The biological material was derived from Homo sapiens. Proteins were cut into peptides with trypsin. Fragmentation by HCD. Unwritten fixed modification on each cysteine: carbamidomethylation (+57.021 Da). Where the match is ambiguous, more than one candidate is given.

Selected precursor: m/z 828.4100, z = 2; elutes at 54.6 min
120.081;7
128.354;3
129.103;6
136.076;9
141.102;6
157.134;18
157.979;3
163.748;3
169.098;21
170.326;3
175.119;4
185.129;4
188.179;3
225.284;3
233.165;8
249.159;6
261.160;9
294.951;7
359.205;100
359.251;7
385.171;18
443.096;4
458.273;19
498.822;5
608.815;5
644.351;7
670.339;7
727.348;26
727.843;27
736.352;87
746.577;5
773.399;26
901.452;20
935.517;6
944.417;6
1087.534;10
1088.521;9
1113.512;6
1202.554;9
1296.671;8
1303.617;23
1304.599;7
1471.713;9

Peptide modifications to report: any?
No modification to report.

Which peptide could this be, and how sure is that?
AIPATDWQEWVPSR
Assignment confidence: 0.99

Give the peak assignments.
175.119 y1, 359.205 y3, 458.273 y4, 644.351 y5, 773.399 y6, 901.452 y7, 1087.534 y8, 1202.554 y9, 1303.617 y10, 1471.713 y12, 736.352 y12++, 185.129 b2, 727.348 y12-H2O++, 727.843 y12-NH3++, 157.134 a2, 141.102 internal PA-CO, 169.098 internal PA, 385.171 internal PATD

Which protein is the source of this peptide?
Testis-specific protein TEX28 (TEX28, O15482), residues 382 to 395.

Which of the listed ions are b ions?
b2.